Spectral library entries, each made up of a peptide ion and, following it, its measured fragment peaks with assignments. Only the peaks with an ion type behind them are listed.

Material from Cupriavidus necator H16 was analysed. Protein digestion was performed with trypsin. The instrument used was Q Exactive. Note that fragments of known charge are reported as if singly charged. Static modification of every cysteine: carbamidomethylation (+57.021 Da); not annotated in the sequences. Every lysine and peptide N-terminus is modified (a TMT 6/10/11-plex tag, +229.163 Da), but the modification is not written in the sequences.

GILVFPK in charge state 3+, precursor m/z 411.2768
120.0818[999] immonium F,
230.1718[154] whole tag,
237.1695[265] y2^2+,
259.1990[13] a1,
287.1936[94] b1,
372.2833[125] a2,
376.2781[358] y1,
400.2781[355] b2,
473.3312[567] y2,
485.3672[92] a3,
513.3625[624] b3,
584.4357[72] a4,
612.4310[284] b4,
620.3992[26] y3
Certainty: confident, 98%

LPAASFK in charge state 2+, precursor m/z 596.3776
120.0818[94] immonium F,
230.1718[999] whole tag,
240.1358[32] PAA internal,
315.2614[324] a1,
343.2563[361] b1,
376.2778[301] y1,
523.3470[74] y2,
610.3784[88] y3,
669.4154[29] b5,
681.4169[86] y4,
752.4534[50] y5,
849.5059[483] y6,
1191.7559[393] p
Certainty: confident, 99%

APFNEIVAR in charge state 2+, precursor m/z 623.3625
102.0560[49] immonium E,
112.0879[105] immonium R-NH3,
120.0817[44] immonium F,
158.0933[64] y1-NH3,
175.1201[316] y1,
229.1307[45] y2-NH3,
230.1716[579] whole tag,
246.1576[33] y2,
273.2139[210] a1,
301.2090[259] b1,
359.1731[44] PFN internal,
458.3106[77] y4,
488.2161[79] PFNE internal,
545.3306[42] b3,
601.3004[40] PFNEI internal,
659.3727[68] b4,
701.3962[36] y6,
788.4163[229] b5,
848.4639[35] y7,
901.4974[84] b6,
945.5176[287] y8,
1000.5695[38] b7,
1245.7192[999] p
Certainty: confident, 99%

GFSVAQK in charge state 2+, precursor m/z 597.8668
120.0817[105] immonium F,
230.1716[585] whole tag,
287.1948[74] b1,
376.2776[221] y1,
406.2672[43] a2,
434.2622[41] b2,
504.3369[50] y2,
521.2945[89] b3,
575.3735[92] y3,
592.3681[47] a4,
620.3611[69] b4,
674.4426[35] y4,
691.3998[67] b5,
819.4563[72] b6,
1194.7323[999] p
Certainty: confident, 99%

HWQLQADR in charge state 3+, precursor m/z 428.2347
101.0720[346] immonium Q,
110.0723[174] immonium H,
112.0880[70] immonium R-NH3,
158.0935[125] y1-NH3,
159.0927[999] immonium W,
172.1091[112] QA-CO internal,
175.1201[533] y1,
184.1192[66] b1^2+,
200.1042[58] QA internal,
230.1716[702] whole tag,
242.1511[60] QL internal,
273.1212[71] y2-NH3,
339.2361[195] a1,
361.1848[163] y3,
367.2312[779] b1,
472.2164[119] y4-NH3,
489.2440[243] y4,
525.3176[80] a2,
553.3114[257] b2,
602.3276[280] y5,
653.3753[102] a3,
681.3702[287] b3,
713.3604[152] y6-NH3,
730.3849[61] y6
Certainty: confident, 99%